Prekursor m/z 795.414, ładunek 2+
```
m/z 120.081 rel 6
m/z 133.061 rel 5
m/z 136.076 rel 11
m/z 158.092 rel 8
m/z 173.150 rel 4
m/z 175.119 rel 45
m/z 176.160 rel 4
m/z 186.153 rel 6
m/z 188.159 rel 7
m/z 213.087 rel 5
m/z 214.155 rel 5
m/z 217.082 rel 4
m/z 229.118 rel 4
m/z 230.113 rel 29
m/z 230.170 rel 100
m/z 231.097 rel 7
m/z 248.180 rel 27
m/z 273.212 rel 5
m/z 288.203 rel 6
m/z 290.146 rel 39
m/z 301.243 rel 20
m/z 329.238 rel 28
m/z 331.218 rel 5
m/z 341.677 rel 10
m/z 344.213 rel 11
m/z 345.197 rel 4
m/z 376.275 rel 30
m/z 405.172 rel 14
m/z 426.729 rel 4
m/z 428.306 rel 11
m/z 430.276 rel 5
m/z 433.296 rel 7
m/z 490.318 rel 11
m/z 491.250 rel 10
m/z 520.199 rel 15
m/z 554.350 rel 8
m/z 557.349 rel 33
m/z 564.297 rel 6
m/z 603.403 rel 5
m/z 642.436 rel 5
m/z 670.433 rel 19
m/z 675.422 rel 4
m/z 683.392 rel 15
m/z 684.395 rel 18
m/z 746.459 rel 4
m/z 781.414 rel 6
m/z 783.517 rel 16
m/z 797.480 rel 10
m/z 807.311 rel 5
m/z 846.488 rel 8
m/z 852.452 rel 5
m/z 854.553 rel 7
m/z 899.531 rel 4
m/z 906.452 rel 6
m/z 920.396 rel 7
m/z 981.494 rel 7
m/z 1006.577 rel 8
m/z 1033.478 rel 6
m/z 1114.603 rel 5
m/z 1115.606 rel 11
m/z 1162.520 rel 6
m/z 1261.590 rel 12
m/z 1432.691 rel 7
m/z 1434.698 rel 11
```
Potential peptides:
#1 (tmt)-VVEILATDDDDR [high]
Mods: a TMT 6/10/11-plex tag on the N-terminus
Chemical formula: C64[13C]4H113N16[15N]O26
Calculated monoisotopic mass: 1588.8147 Da
Share of listed intensity explained: 51%
Cleavages seen: 10 of 11
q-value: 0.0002
Source protein: Neural-cadherin (CadN, O15943)
Taxon: Drosophila melanogaster
Measured neutral mass: 1588.813 Da
Fragment ions: 158.092 -> y1-NH3, 175.119 -> y1, 230.170 -> whole tag, 290.146 -> y2, 301.243 -> a1, 329.238 -> b1, 405.172 -> y3, 428.306 -> b2, 520.199 -> y4, 557.349 -> b3, 642.436 -> a4, 670.433 -> b4, 783.517 -> b5, 807.311 -> y7, 854.553 -> b6, 920.396 -> y8, 1033.478 -> y9, 1162.520 -> y10, 1261.590 -> y11

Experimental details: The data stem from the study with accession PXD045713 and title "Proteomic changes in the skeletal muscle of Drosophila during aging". Material from Drosophila melanogaster was analysed. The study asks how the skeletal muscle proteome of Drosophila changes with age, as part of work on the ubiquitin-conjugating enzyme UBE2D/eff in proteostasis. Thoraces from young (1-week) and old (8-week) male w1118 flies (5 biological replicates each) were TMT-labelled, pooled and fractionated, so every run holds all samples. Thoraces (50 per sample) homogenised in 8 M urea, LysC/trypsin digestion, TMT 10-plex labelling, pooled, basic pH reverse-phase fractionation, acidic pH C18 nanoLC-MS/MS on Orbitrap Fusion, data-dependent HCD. Sample conditions: run type: fraction series; strain: w1118; material: thorax (skeletal muscle), male; mixed conditions: age 1 week and 8 weeks; fraction: 10. Cleaved with trypsin. How were the spectra acquired? On Orbitrap Fusion, using HCD.